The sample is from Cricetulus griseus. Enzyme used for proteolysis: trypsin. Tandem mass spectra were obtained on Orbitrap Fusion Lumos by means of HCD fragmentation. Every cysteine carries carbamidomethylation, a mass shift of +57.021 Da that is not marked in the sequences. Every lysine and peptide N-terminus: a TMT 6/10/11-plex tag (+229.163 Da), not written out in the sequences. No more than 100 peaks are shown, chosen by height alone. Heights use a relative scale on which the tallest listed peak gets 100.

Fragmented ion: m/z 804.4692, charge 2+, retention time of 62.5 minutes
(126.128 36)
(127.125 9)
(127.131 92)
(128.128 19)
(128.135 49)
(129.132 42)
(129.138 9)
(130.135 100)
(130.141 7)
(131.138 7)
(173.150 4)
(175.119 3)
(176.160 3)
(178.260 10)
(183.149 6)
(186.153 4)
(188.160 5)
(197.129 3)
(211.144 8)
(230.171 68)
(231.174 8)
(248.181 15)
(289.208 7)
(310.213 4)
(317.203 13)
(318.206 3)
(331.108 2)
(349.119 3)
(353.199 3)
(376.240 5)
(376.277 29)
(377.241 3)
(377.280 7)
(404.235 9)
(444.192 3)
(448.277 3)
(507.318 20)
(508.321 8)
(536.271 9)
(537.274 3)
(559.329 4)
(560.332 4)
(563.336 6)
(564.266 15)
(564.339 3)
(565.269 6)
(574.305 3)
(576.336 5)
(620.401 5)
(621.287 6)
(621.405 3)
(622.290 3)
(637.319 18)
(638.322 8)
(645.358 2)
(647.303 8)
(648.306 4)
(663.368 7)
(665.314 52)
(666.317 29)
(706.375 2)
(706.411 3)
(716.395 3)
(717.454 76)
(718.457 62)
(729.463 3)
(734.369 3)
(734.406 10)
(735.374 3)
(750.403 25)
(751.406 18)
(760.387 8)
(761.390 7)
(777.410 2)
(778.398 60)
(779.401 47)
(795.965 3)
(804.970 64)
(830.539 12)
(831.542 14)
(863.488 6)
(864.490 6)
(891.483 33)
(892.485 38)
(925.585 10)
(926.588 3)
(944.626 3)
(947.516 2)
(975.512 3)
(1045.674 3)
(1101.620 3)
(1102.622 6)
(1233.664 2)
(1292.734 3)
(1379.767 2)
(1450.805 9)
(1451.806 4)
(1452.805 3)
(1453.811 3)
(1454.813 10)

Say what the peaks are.
376.277 = y1, 507.318 = y2, 620.401 = y3, 717.454 = y4, 830.539 = y5, 317.203 = b1, 404.235 = b2, 564.266 = b3, 665.314 = b4, 778.398 = b5, 891.483 = b6, 1101.620 = b8, 647.303 = b4-H2O, 760.387 = b5-H2O, 289.208 = a1, 376.240 = a2, 536.271 = a3, 637.319 = a4, 750.403 = a5, 863.488 = a6, 183.149 = int. IP-CO, 211.144 = int. IP, 331.108 = int. SCT-H2O, 349.119 = int. SCT, 230.171 = intact tag, 126.128 = reporter ion, 127.125 = reporter ion, 127.131 = reporter ion, 128.128 = reporter ion, 128.135 = reporter ion, 129.132 = reporter ion, 129.138 = reporter ion, 130.135 = reporter ion, 130.141 = reporter ion, 131.138 = reporter ion, 231.174 = intact tag isotope, 318.206 = b1 isotope, 377.280 = y1 isotope, 508.321 = y2 isotope, 537.274 = a3 isotope, 565.269 = b3 isotope, 621.405 = y3 isotope, 638.322 = a4 isotope, 648.306 = b4-H2O isotope, 666.317 = b4 isotope, 718.457 = y4 isotope, 751.406 = a5 isotope, 761.390 = b5-H2O isotope, 779.401 = b5 isotope, 864.490 = a6 isotope, 892.485 = b6 isotope

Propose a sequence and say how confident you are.
SSCTIIPLMK (prob. 99%)

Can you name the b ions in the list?
b1, b2, b3, b4, b5, b6 and b8.